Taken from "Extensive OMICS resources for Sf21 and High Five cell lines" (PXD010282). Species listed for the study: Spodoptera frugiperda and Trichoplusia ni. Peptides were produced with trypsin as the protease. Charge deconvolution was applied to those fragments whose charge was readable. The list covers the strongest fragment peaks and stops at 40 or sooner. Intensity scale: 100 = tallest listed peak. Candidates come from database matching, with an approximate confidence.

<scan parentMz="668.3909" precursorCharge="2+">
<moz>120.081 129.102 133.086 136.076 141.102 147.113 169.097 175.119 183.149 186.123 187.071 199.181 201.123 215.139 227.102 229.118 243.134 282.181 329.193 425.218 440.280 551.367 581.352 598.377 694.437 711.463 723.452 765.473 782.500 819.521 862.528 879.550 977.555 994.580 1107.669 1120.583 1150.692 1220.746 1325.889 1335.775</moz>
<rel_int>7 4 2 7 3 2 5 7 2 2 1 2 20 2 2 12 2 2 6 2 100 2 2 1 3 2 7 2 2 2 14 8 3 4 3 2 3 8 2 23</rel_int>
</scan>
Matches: {"DIIDPAILRPGR": "about even", "DILDPALLRPGR": "about even"}
Leucine and isoleucine cannot be told apart here.
Ions assigned for the leading candidate: 141.102 int PA-CO, 169.097 int PA, 175.119 y(1), 201.123 a(2), 229.118 b(2), 282.181 int PAI, 329.193 y(3), 440.280 y(8)(2+), 551.367 int PAILR, 581.352 y(5)-NH3, 598.377 y(5), 694.437 y(6)-NH3, 711.463 y(6), 765.473 y(7)-NH3, 782.500 y(7), 862.528 y(8)-NH3, 879.550 y(8), 977.555 y(9)-NH3, 994.580 y(9), 1107.669 y(10), 1220.746 y(11), 1335.775 precursor